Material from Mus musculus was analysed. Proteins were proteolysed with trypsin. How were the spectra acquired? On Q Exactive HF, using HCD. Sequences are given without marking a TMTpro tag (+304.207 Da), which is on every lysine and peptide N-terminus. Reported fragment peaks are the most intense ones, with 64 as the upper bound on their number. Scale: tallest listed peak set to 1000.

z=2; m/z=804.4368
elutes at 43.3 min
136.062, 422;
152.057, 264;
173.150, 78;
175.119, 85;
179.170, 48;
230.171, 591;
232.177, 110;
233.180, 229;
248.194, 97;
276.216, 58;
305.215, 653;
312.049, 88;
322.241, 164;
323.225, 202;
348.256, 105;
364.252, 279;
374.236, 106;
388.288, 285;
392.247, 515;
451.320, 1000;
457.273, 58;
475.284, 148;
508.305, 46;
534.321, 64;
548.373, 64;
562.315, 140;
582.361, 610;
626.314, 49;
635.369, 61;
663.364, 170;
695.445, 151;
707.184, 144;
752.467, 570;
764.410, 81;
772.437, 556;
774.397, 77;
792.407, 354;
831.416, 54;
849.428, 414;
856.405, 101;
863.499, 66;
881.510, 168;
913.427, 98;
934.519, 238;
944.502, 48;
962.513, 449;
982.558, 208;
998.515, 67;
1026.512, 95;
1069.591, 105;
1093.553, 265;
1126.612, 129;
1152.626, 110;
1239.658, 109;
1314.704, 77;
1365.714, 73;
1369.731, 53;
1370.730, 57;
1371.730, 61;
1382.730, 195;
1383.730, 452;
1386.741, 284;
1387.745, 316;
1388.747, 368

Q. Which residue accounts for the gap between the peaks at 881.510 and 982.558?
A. Delta = 101.048; match: threonine (T) (residue mass 101.048).

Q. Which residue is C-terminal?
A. Lysine, symbol K.

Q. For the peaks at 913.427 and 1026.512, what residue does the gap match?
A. Peak-to-peak difference 113.085; matches leucine or isoleucine (L/I), residue mass 113.084.

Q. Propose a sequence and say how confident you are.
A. SM[Oxidation]STDALMK
Probability: 99%

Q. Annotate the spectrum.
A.
- cleaved tag, 305.215
- a1, 364.252
- b1, 392.247
- y1, 451.320
- b2-CH4SO, 475.284
- b3-CH4SO, 562.315
- y2, 582.361
- b3, 626.314
- b4-CH4SO, 663.364
- y3, 695.445
- p-CH4SO(2+), 772.437
- b6-CH4SO, 849.428
- y5-H2O, 863.499
- y5, 881.510
- b6, 913.427
- b7-CH4SO, 962.513
- y6, 982.558
- a7, 998.515
- b7, 1026.512
- y7, 1069.591
- b8-CH4SO, 1093.553
- y8-CH4SO, 1152.626

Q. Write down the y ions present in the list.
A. y1, y2, y3, y5, y6 and y7.

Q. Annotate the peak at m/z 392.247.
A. The peak at m/z 392.247 is the ion b1, which here means the first residue (S), charge 1+.